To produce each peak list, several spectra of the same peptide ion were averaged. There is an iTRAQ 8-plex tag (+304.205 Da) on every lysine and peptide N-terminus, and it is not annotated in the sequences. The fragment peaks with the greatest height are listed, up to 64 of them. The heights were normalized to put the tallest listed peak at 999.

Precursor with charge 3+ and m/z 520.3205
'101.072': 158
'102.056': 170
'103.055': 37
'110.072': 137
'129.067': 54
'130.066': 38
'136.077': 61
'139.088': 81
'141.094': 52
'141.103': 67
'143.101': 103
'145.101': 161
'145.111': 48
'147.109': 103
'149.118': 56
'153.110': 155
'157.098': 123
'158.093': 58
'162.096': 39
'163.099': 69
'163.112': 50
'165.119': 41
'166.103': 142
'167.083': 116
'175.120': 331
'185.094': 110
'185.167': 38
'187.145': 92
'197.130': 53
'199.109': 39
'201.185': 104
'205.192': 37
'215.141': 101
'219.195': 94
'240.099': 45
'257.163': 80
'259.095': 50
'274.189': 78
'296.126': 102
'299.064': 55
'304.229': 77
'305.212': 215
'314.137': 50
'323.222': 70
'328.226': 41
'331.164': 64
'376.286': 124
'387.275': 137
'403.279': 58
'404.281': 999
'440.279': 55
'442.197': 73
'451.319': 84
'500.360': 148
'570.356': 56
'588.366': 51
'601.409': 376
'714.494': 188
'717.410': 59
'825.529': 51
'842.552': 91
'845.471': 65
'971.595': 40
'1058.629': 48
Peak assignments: 175.120 (y1) | 274.189 (y2) | 387.275 (y3) | 500.360 (y4) | 601.409 (y5) | 714.494 (y6) | 842.552 (y7) | 971.595 (y8) | 1058.629 (y9) | 404.281 (b1) | 588.366 (b3) | 717.410 (b4) | 845.471 (b5) | 158.093 (y1-NH3) | 257.163 (y2-NH3) | 825.529 (y7-NH3) | 570.356 (b3-H2O) | 376.286 (a1) | 157.098 (internal PS-CO) | 167.083 (internal PS-H2O) | 185.094 (internal PS) | 187.145 (internal LT-CO) | 197.130 (internal LT-H2O) | 215.141 (internal LT) | 296.126 (internal PSE-H2O) | 314.137 (internal PSE) | 328.226 (internal LTL) | 442.197 (internal PSEQ) | 101.072 (immonium Q) | 102.056 (immonium E) | 305.212 (cleaved tag)
Plausible peptides:
1. VPSEQLTLLVR, probability 99%
Modifications: only the fixed ones | Calculated mass: 1557.9397 Da | From protein: S-adenosylmethionine synthase (metK, P0A817) | Protein positions: 321-331 | Order taken from the database: none

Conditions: The sample comes from Escherichia coli. Fragmentation type: HCD.